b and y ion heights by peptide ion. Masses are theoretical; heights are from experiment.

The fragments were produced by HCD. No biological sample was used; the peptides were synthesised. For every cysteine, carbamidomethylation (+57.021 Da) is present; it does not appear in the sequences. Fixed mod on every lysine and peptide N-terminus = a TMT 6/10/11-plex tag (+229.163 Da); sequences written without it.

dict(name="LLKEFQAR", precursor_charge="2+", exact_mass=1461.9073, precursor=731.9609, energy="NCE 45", mz_array=[175.119,246.156,343.254,374.215,456.338,471.823,521.283,545.357,560.837,609.387,650.326,813.596,942.639,1007.584,1089.707,1120.668,1217.766], intensity_array=[83,16,100,13,52,21,50,11,2,8,13,11,13,8,6,11,5], ann=["y1","y2","b1","y3","b2","b4++","y4","b5++","y7++","b6++","y5","b3","b4","y6","b5","y7","b6"])

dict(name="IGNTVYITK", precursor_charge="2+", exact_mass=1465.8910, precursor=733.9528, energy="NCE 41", mz_array=[343.254,376.276,400.276,477.323,514.319,590.407,615.366,714.435,753.471,852.539,877.498,953.587,990.582,1067.630,1091.630,1124.651], intensity_array=[59,72,39,96,64,46,100,92,57,15,71,9,17,4,4,14], ann=["b1","y1","b2","y2","b3","y3","b4","b5","y4","y5","b6","y6","b7","y7","b8","y8"])

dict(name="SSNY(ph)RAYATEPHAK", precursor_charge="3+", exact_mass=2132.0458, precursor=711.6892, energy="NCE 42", mz_array=[292.690,317.202,341.216,376.276,404.234,447.313,459.208,494.726,518.277,576.258,584.372,608.830,611.776,662.300,681.424,726.822,761.307,775.348,808.395,810.467,843.877,879.396,908.933,911.515,982.552,1145.615,1151.508,1216.652,1222.546,1452.636], intensity_array=[50,15,24,56,6,100,13,4,12,9,28,1,6,3,55,11,5,4,1,3,4,2,1,4,3,1,2,2,1,2], ann=["y3++","b1","y4++","y1","b2","y2","b5++","b6++","b3","b7++","y3","y9++","b8++","b9++","y4","b10++","b4","b11++","y11++","y5","b12++","b13++","y13++","y6","y7","y8","b7","y9","b8","b10"])

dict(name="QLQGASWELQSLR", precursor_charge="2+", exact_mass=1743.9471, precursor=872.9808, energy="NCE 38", mz_array=[175.119,288.203,358.229,375.235,471.313,503.294,599.371,616.378,656.393,727.430,745.420,814.462,931.500,1000.541,1018.532,1089.569,1129.584,1146.590,1242.668,1274.649,1370.727,1387.733,1457.759,1570.843], intensity_array=[42,6,100,9,38,6,31,29,14,24,5,23,6,12,9,6,22,24,6,17,3,21,1,3], ann=["y1","y2","b1","y3","b2","y4","b3","y5","b4","b5","y6","b6","y7","b7","y8","y9","b8","y10","b9","y11","b10","y12","b11","b12"])

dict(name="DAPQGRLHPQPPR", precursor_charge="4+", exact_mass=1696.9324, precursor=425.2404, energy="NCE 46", mz_array=[175.119,185.116,272.172,345.197,353.205,369.224,416.234,427.738,428.242,484.280,497.283,513.287,529.304,552.809,594.336,641.346,698.367,731.395,844.479,967.552], intensity_array=[100,2,38,88,5,97,76,55,23,4,16,8,3,6,17,13,12,2,2,2], ann=["y1","y3++","y2","b1","y9+++","y3","b2","b6++","y11+++","b7++","y4","b3","y9++","b8++","y5","b4","b5","y6","y7","b7"])

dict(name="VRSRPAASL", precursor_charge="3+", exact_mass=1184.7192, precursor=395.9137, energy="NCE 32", mz_array=[132.102,219.134,243.174,286.690,364.740,413.266,448.785,458.261,484.304,527.820,614.362,701.394], intensity_array=[100,57,25,4,22,6,37,27,35,39,4,14], ann=["y1","y2","b2++","b3++","b4++","b5++","b6++","y5","b7++","b8++","y6","y7"])

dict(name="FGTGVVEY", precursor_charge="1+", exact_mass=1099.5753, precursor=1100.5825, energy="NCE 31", mz_array=[311.124,377.239,410.192,434.260,535.308,592.329,691.398,790.466,919.509], intensity_array=[2,51,2,27,31,78,100,46,27], ann=["y2","b1","y3","b2","b3","b4","b5","b6","b7"])

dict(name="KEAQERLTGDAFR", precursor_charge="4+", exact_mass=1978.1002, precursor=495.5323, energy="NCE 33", mz_array=[175.119,294.218,322.187,333.664,358.739,393.224,394.258,400.908,458.287,468.257,472.285,508.251,522.808,529.635,553.314,565.273,596.807,602.337,632.326,666.321,696.847,779.405,793.949,829.467], intensity_array=[26,6,2,1,10,38,6,20,18,11,1,3,17,100,24,11,1,16,8,10,3,6,5,7], ann=["y1","b1++","y2","y6++","b2++","y3","b3++","b6+++","b4++","y8++","b8+++","y4","b5++","b10+++","b11+++","y5","y10++","b12+++","y11++","y6","y12++","y7","b10++","b11++"])

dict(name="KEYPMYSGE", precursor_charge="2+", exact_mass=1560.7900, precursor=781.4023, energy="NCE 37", mz_array=[148.060,205.082,292.114,455.177,488.797,554.317,587.428,635.849,679.365,683.271,707.876,716.471,879.534,976.587,1107.627,1270.691], intensity_array=[18,18,12,4,85,100,20,21,10,5,3,32,21,4,10,1], ann=["y1","y2","y3","y4","b4++","b5++","b1","b6++","b7++","y6","b8++","b2","b3","b4","b5","b6"])

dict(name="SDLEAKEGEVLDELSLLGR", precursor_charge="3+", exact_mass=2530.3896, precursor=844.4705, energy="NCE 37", mz_array=[175.119,232.140,317.202,345.224,432.229,458.309,551.829,616.350,644.861,658.425,674.356,709.382,745.393,758.917,787.467,815.459,872.972,894.009,902.494,929.528,937.493,994.049,1015.578,1037.551,1050.591,1094.094,1108.105,1114.647,1150.635,1179.146,1243.689,1300.711,1429.753], intensity_array=[35,16,17,10,88,9,29,45,19,33,43,96,25,54,97,30,100,12,25,32,62,30,30,23,45,6,12,23,3,29,7,32,16], ann=["y1","y2","b1","y3","b2","y4","b6++","b7++","b8++","y6","b4","b9++","b5","b10++","y7","b11++","b12++","y14++","y8","y15++","b13++","y16++","y9","b15++","y17++","b16++","y18++","y10","b17++","b18++","y11","y12","y13"])